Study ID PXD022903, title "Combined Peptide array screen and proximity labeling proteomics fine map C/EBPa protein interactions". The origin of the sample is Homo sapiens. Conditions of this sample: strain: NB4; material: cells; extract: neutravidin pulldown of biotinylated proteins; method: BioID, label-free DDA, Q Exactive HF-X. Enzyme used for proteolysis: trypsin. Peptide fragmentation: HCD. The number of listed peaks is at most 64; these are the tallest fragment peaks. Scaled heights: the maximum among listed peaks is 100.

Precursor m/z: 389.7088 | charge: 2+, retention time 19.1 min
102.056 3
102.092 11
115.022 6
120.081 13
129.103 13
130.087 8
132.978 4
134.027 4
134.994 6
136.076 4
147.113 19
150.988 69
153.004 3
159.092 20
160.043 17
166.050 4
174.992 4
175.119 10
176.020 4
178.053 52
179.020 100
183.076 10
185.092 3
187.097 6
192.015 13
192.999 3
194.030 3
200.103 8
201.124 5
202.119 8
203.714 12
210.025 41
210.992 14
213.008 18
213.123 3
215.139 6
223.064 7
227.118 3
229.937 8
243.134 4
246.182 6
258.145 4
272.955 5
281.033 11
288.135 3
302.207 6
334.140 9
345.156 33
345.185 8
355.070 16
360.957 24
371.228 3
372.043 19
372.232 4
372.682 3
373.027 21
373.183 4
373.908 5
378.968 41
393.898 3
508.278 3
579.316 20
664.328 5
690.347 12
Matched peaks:
mz,ion
147.11,y1 +K
246.18,y2 +V
508.28,y4 +DF
579.32,y5 +A
200.10,b2 +AQ
129.10,y1-H2O
130.09,y1-NH3
690.35,y6-NH3
345.19,y6-H2O^2+
183.08,b2-NH3
120.08,immonium F
Ranked matches:
1) AQADFVK: highly likely, 85%
Formula: C35H55N9O11
Calculated mass: 777.4021 Da
Mass error: +1.2 ppm
Share of listed intensity explained: 15%
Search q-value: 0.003
Protein match: Leucine-rich repeat and WD repeat-containing protein 1 (LRWD1, Q9UFC0)
Location: 165-171
Precursor neutral mass: 777.403 Da